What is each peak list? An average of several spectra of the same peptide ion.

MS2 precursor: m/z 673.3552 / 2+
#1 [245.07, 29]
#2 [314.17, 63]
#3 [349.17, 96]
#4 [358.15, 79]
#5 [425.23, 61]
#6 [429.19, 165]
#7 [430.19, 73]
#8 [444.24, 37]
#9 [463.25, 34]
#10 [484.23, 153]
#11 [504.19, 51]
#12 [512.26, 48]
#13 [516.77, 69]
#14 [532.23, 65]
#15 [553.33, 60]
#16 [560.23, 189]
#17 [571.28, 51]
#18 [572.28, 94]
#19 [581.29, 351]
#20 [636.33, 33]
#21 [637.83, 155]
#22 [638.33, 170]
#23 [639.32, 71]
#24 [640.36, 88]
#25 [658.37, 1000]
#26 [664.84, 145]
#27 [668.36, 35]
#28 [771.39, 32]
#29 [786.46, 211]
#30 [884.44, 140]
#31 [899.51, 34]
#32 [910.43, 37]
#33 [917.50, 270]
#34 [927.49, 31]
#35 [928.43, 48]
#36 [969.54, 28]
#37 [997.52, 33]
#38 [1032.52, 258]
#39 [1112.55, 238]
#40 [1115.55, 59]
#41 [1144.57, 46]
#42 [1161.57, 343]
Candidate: ALEDMKPVLDSK
Conf.: high, 99%
PTMs: none | Monoisotopic mass: 1344.6959 Da | Matched intensity: 85% | Bonds covered: 9 of 11 | Residues whose order the peaks leave open: P7-V8, S11-K12
Assigned peaks: 245.07 is int. ED; 314.17 is b3; 349.17 is y3; 358.15 is int. LED; 425.23 is int. PVLD; 429.19 is b4; 430.19 is b4 iso1; 444.24 is y4-18; 512.26 is int. PVLDS; 516.77 is y9^2; 532.23 is a5; 560.23 is b5; 572.28 is y10-18^2; 581.29 is y10^2; 637.83 is y11^2; 638.33 is y11^2 iso1; 640.36 is y6-18; 658.37 is y6; 664.84 is p-17^2; 786.46 is y7; 884.44 is b8; 917.50 is y8; 969.54 is a9; 997.52 is b9; 1032.52 is y9; 1112.55 is b10; 1161.57 is y10

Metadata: The biological source of the sample is Zea mays. The fragments were produced by CID.